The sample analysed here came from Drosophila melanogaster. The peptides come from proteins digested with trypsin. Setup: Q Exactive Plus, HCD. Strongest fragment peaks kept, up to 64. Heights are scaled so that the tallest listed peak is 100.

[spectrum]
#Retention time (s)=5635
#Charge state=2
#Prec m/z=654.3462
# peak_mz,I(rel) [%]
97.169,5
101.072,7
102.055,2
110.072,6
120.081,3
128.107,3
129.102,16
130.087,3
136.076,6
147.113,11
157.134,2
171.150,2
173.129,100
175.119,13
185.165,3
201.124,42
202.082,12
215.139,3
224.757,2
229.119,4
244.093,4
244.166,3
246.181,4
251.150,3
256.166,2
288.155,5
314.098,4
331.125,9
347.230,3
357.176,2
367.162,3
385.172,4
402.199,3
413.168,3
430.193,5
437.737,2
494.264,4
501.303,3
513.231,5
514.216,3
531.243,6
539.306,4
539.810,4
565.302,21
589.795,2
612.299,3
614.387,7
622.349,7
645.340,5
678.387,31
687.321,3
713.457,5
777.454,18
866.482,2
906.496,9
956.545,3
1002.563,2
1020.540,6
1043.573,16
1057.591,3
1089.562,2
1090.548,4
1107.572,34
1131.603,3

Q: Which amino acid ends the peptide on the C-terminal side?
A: Lysine, written K.

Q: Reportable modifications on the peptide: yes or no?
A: Yes, record oxidation on M9.

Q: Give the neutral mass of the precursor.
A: Using (m/z − 1.00728) × 2, the mass is 1306.678 Da.

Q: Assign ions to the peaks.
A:
y1 +K 147.113
y2 +V 246.181
y3 +T 347.230
y4 +M(+15.99) 494.264
y5 +A 565.302
y6 +I 678.387
y7 +V 777.454
y8 +E 906.496
y9 +N 1020.540
y10 +S 1107.572
b2 +TV 201.124
b3 +S 288.155
b4 +N 402.199
b5 +E 531.243
y1-H2O 129.102
y1-NH3 130.087
y5-CH4SO 501.303
y6-CH4SO 614.387
y7-CH4SO 713.457
y9-CH4SO 956.545
y10-CH4SO 1043.573
y10-H2O 1089.562
y10-NH3 1090.548
b4-NH3 385.172
b5-H2O 513.231
b5-NH3 514.216
b6-H2O 612.299
a2 173.129
precursor-CH4SO^2 622.349
precursor-H2O^2 645.340
internal SN 202.082
internal EV 229.119
internal NE 244.093
internal SNE 331.125
internal VSNE 430.193
imm(E) 102.055

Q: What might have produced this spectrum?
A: TVSNEVIAM(+15.99)TVK, 99%

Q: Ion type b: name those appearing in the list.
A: b2, b3, b4 and b5.